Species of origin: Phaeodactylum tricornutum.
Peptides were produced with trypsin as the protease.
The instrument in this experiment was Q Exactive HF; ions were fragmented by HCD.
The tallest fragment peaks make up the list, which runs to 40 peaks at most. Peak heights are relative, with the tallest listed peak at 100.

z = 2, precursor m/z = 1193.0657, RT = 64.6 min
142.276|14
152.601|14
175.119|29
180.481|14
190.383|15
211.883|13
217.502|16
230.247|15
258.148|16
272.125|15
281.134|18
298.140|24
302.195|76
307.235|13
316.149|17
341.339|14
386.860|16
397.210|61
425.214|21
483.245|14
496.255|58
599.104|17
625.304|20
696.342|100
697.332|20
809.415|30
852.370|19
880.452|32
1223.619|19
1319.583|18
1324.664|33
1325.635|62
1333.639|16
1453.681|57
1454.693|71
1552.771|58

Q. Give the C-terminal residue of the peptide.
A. Arginine, R.

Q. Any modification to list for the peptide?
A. Yes, the peptide bears oxidation on M8.

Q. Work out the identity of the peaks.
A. {"175.119": "y(1)", "258.148": "internal SVA", "272.125": "internal AEA", "298.140": "b(3)-H2O", "316.149": "b(3)", "397.210": "b(4)-H2O", "425.214": "y(3)", "496.255": "y(4)", "625.304": "y(5)", "696.342": "y(6)", "809.415": "y(7)", "880.452": "y(8)", "1223.619": "y(11)", "1324.664": "y(12)", "1453.681": "y(13)", "1454.693": "y(13) M+1", "1552.771": "y(14)"}

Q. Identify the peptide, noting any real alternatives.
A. EVSVAEAM[Oxidation]VETSQQAIAEASYR, high, 99%

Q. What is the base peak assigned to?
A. The peak at m/z 696.342 is the ion y(6), which here means the last 6 residues (AEASYR), charge 1+.

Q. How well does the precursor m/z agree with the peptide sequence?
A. m/z (calc) = 1193.0656; error = +0.1 ppm.

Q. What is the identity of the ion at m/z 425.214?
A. m/z 425.214 corresponds to y(3), i.e. the last 3 residues (SYR), charge 1+.

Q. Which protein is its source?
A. Rubredoxin-like domain-containing protein (PHATRDRAFT_50464, B7GE71), residues 331 to 352.